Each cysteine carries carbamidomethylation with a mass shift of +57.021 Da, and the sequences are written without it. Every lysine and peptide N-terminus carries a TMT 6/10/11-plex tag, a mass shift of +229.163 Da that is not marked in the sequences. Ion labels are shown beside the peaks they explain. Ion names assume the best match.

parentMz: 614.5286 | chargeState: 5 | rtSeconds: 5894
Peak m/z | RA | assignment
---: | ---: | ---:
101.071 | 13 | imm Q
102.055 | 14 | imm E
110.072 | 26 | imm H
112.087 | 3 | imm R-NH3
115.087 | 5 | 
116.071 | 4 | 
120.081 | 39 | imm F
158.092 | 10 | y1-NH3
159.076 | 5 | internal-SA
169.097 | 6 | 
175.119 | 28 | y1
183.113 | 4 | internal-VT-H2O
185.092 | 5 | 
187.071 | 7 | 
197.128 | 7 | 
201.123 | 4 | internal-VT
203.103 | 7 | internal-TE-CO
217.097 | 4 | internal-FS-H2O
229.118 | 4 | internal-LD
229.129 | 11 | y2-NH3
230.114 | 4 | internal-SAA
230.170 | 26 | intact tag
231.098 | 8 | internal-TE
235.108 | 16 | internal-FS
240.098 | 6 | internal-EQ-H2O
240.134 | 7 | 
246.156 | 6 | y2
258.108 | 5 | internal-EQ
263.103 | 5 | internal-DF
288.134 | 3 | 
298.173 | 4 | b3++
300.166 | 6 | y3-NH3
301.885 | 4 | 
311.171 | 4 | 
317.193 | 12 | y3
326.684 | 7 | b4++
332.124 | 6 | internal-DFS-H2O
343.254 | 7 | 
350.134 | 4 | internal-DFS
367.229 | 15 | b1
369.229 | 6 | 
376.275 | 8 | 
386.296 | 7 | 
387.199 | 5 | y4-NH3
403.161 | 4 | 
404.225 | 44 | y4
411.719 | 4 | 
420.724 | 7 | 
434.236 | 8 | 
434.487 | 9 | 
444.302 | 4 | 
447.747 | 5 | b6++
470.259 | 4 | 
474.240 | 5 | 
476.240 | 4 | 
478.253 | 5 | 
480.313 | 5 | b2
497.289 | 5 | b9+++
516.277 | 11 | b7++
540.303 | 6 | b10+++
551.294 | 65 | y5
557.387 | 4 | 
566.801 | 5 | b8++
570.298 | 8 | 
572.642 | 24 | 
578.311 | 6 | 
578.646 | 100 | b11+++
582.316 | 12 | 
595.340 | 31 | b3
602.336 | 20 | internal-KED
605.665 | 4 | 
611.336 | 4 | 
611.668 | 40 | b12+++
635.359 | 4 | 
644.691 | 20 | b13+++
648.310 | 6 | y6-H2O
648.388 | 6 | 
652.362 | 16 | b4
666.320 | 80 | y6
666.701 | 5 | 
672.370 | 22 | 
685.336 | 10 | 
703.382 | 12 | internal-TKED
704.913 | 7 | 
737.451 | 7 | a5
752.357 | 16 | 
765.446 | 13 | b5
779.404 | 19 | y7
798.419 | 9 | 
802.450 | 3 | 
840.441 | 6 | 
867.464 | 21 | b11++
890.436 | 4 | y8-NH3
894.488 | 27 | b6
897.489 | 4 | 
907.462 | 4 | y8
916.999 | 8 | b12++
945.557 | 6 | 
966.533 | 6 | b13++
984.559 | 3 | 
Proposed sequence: HLDGIEHTKEDVVTEQIDFSAAR
P(correct): 99%
PTMs: only the fixed ones
Matched intensity: 75%
Protein match: PALM2-AKAP2 fusion protein (Pakap, O54931)
Residues: 522-544
Order not fixed by the main ion series: T14-E15

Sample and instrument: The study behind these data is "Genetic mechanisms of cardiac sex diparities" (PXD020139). Organism of origin: Mus musculus. Experimental condition: material: heart; mixed conditions: sexes and strains or genotypes in one TMT set; fraction: 3. Protein digestion was performed with trypsin. Spectra were acquired by HCD fragmentation; the instrument was Q Exactive HF.